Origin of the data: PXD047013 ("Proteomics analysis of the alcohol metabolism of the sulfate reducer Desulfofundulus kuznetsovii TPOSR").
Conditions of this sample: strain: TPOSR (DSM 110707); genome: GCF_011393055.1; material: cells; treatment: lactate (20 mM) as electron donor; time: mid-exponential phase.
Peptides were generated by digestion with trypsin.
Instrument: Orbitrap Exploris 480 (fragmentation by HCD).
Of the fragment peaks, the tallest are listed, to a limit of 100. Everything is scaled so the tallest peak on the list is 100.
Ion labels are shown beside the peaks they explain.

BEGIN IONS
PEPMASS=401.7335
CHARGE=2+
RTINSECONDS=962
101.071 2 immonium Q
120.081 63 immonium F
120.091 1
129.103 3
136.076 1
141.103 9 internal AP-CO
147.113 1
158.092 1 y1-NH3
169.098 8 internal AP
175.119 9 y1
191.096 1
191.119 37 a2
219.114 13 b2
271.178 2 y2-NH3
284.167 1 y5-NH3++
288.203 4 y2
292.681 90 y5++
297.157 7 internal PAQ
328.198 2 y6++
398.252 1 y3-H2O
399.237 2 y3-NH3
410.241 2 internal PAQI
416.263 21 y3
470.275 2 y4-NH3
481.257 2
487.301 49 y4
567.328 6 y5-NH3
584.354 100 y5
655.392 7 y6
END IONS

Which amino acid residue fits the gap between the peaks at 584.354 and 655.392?
The step is 71.038; alanine (A) has residue mass 71.037 and matches it.

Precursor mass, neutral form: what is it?
A neutral mass of 801.452 Da follows from (m/z − 1.00728) × 2.

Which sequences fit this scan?
FAPAQIR, 99%

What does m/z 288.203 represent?
The ion y2 gives the peak at m/z 288.203; it corresponds to the last 2 residues (IR), charge 1+.

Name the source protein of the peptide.
Agmatinase (SAMN02745219_03049, A0A1M6L4I3, Desulfofundulus thermosubterraneus), residues 43 to 49.

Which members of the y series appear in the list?
y1, y2, y3, y4, y5 and y6.